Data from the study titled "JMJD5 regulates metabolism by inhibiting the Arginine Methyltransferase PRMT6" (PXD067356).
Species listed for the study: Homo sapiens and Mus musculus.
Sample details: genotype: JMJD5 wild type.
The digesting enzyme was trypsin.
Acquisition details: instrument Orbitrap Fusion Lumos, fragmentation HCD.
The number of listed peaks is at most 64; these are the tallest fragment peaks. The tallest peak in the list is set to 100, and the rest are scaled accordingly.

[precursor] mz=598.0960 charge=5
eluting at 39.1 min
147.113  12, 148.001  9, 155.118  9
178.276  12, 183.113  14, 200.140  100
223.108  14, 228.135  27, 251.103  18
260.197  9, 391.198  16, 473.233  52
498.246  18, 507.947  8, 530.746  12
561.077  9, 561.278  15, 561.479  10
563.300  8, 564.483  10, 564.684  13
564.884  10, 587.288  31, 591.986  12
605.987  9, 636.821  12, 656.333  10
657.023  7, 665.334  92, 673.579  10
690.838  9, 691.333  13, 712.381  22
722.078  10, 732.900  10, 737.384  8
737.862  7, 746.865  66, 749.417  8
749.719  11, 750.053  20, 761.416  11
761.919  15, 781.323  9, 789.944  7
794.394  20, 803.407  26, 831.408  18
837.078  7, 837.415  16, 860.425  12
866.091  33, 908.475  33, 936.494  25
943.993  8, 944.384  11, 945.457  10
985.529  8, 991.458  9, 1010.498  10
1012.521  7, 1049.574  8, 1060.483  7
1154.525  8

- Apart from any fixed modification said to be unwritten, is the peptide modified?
  No modification to report.

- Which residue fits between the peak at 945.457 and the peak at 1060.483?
  A residue mass of 115.027, that of aspartate (D), matches the observed gap of 115.026.

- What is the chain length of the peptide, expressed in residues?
  26 residues long.

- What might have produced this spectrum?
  {"NLYSQDNQHAPLLYGVLDHRMGTSEK": "firm, 99%"}

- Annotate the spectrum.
  147.113: y1, 200.140: a2, 223.108: YS-CO internal, 228.135: b2, 251.103: YS internal, 391.198: b3, 473.233: y8^2, 498.246: y13^3, 530.746: y9^2, 587.288: y10^2, 605.987: y16^3, 636.821: y11^2, 656.333: y12-H2O^2, 665.334: y12^2, 691.333: b12^2, 737.862: y13-H2O^2, 746.865: y13^2, 794.394: y21^3, 803.407: y14^2, 837.078: y22^3, 837.415: y22^3 isotope, 866.091: y23^3, 908.475: y16^2, 943.993: y17^2, 945.457: y8, 1012.521: y18^2, 1060.483: y9

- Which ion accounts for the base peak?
  The signal at m/z 200.140 is annotated a2: the first 2 residues (NL), charge 1+, minus CO.

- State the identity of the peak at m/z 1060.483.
  m/z 1060.483 is labelled y9, which refers to the last 9 residues (DHRMGTSEK), charge 1+.